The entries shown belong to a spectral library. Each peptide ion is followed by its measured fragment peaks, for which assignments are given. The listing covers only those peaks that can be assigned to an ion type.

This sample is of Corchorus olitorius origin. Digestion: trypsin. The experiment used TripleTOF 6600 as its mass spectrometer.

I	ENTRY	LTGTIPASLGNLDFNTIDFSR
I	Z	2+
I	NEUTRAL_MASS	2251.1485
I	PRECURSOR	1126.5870
mz,Height [%],annotation
254.145,22,b3-H2O
272.161,33,b3
330.161,33,internal TID
355.193,33,b4-H2O
373.220,22,b4
409.216,100,y3
738.359,11,y6
835.412,12,y15++
999.477,77,y8
1114.515,33,y9
1227.562,22,y10
1398.671,66,y12
1598.793,44,y14
1669.859,44,y15
1749.859,22,y16-NH3
1766.859,66,y16
//
Confidence: 99%

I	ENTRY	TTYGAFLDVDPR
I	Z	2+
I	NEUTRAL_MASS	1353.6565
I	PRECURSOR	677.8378
mz,Height [%],annotation
112.088,6,imm R-NH3
136.074,26,imm Y
175.115,15,y1
221.089,6,internal YG
255.144,9,y2-NH3
272.171,100,y2
273.179,9,y2 isotope
486.283,3,y4
601.298,6,y5
714.383,5,y6
861.443,4,y7
989.499,6,y9
//
Confidence: 99%